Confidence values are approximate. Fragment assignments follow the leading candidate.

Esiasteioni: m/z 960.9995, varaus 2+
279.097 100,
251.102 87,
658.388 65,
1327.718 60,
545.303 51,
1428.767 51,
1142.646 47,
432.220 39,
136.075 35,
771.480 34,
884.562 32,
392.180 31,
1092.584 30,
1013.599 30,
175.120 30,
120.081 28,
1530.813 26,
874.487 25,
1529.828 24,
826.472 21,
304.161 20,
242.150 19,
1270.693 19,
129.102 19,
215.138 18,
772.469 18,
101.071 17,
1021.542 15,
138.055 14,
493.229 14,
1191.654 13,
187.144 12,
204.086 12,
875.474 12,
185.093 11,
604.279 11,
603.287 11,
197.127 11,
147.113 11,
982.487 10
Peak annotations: {"175.120": "y1 +R", "304.161": "y2 +E", "432.220": "y3 +Q", "545.303": "y4 +L", "658.388": "y5 +L", "771.480": "y6 +I", "884.562": "y7 +L", "1013.599": "y8 +E", "1142.646": "y9 +E", "1270.693": "y10 +Q", "1327.718": "y11 +G", "1428.767": "y12 +T", "1529.828": "y13 +T", "279.097": "b2 +DY", "392.180": "b3 +L", "493.229": "b4 +T", "251.102": "a2", "187.144": "LT-28 internal", "197.127": "LT-18 internal", "215.138": "LT internal", "242.150": "LQ internal", "101.071": "immonium Q", "136.075": "immonium Y"}
Putative peptide: DYLTTGQEELILLQER [0.99]
Chemical formula: C84H137N21O30 | Monoisotopic mass: 1919.9840 Da | Precursor error: +0.2 ppm | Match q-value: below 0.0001 | Source protein: B-cell scaffold protein with ankyrin repeats (Bank1, Q80VH0) | Residues: 670-685 | Measured neutral mass: 1919.984 Da | Stretches of unproven order: D1-Y2

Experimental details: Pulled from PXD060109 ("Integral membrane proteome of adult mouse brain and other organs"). Derived from Mus musculus. Label-free quantitative proteomics of integral membrane fractions from brain and other organs of adult wild-type mice, used to compare the abundance of calcium transport systems (PMCA, NCX, SERCA) across tissues. There is one run per tissue. The sample: genotype: wild type; material: spleen; extract: integral membrane fraction (carbonate-extracted); time: adult. Protease: trypsin.